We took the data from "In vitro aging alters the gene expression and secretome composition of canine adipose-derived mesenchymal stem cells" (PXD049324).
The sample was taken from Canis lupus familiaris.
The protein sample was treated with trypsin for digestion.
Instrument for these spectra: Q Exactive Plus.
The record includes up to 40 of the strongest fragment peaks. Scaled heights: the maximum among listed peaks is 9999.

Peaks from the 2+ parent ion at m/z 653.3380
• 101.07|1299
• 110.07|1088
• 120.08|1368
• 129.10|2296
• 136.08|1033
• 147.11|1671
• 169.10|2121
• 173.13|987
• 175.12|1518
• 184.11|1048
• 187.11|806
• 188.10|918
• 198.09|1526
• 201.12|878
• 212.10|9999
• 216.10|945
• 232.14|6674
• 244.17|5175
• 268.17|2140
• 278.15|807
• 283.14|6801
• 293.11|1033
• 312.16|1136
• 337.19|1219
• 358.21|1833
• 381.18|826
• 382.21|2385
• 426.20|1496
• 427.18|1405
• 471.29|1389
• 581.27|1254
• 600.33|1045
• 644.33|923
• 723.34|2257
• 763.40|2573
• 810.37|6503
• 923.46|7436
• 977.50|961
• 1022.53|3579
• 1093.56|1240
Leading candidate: QSLDVYELNPK
Est. probability: 0.99
Molecular formula: C58H92N14O20
Calculated monoisotopic mass: 1304.6612 Da
Precursor mass error: +0.2 ppm
Intensity explained: 30%
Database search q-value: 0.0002
From protein: Acid ceramidase (ASAH1, A0A8C0NVC1)
Location: 300-310
Protein's organism: Canis lupus
Observed mass: 1304.661 Da
Order not fixed by the main ion series: Q1-S2, D4-V5
Matched peaks: y1 +K (147.11), y2 +P (244.17), y3 +N (358.21), y4 +L (471.29), y5 +E (600.33), y6 +Y (763.40), y8 +DV (977.50), b2 +QS (216.10), y1-H2O (129.10), b2-H2O (198.09), b3-NH3 (312.16), b4-H2O (426.20), b4-NH3 (427.18), a1 (101.07), a2 (188.10), precursor-H2O²⁺ (644.33), imm Y (136.08)